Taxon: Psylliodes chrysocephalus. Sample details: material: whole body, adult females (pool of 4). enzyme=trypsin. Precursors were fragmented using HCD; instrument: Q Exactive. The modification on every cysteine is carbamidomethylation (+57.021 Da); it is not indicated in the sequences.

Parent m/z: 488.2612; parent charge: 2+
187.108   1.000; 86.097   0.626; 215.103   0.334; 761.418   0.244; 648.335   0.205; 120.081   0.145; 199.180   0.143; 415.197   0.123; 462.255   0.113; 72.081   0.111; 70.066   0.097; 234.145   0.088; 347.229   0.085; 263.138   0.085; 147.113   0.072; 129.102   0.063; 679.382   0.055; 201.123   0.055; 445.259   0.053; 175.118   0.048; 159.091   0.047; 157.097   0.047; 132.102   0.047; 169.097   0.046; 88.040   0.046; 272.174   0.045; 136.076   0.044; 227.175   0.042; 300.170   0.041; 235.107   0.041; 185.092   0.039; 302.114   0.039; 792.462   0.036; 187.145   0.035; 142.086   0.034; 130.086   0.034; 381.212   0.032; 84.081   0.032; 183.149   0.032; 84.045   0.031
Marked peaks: 147.113 (y(1) +K), 234.145 (y(2) +S), 347.229 (y(3) +L), 462.255 (y(4) +D), 648.335 (y(5) +W), 761.418 (y(6) +L), 381.212 (y(6)(2+)), 215.103 (b(2) +DV), 129.102 (y(1)-18), 130.086 (y(1)-17), 88.040 (a(1)), 187.108 (a(2)), 201.123 (int(LS)), 272.174 (int(LW-28)), 300.170 (int(LW)), 302.114 (int(WD)), 415.197 (int(LWD)), 72.081 (V immonium), 84.081 (K-17 immonium), 86.097 (L/I immonium), 159.091 (W immonium)
Matches: {"DVLWDLSK": "99%"}
PTMs: none
Elemental formula: C45H70N10O14
Share of listed intensity explained: 76%
Bonds covered: 6 of 7
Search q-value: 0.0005
Order not fixed by the main ion series: D1-V2